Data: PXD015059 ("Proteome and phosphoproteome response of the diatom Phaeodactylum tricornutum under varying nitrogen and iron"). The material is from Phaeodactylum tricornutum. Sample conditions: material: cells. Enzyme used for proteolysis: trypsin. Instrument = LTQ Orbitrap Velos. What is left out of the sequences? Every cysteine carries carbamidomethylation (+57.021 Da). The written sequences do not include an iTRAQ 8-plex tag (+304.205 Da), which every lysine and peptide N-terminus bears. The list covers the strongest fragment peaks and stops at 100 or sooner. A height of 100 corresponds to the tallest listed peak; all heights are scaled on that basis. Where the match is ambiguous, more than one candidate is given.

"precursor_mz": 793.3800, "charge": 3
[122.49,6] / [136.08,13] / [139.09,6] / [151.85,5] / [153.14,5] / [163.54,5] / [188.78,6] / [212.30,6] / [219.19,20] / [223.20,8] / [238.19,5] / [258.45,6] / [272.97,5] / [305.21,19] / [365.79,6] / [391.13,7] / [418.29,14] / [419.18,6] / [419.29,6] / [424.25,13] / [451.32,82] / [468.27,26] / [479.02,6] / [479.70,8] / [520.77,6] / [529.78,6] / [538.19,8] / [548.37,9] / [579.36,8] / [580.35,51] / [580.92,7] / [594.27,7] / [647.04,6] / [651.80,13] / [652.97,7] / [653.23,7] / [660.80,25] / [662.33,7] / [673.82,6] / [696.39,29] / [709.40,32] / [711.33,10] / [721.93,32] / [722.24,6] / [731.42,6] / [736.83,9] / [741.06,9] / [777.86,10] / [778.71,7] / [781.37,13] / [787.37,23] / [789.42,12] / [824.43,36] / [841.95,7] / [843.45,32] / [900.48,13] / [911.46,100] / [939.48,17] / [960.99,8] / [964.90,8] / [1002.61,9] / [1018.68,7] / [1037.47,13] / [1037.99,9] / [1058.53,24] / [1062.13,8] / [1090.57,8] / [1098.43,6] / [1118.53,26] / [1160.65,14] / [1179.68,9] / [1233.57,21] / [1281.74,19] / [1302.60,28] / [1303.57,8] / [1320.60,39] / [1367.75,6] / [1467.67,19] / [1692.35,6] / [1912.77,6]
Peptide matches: {"YIDFGW(+31.99)DSFSDEEK": 0.90}
Formula: C94[13C]14H152N22[15N]2O36
Theoretical neutral mass: 2377.1211 Da
Precursor mass error: -1.2 ppm
Intensity explained: 55%
Bonds covered: 12 of 13
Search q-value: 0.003
Precursor neutral mass: 2377.118 Da
Ions assigned: y5+ = 911.46; y1+ = 451.32; y2+ = 580.35; b8+ = 1320.60; y4+ = 824.43; y3+ = 709.40; b4+ = 843.45; b3+ = 696.39; b8-H2O+ = 1302.60; b6+ = 1118.53; b1+ = 468.27; y6+ = 1058.53; parent-H2O+++ = 787.37; b7+ = 1233.57; b9+ = 1467.67; intact tag = 305.21; b5+ = 900.48; immonium Y = 136.08; internal DFGW(+31.99) = 538.19; internal GW(+31.99)D = 391.13; y6++ = 529.78; y6-H2O++ = 520.77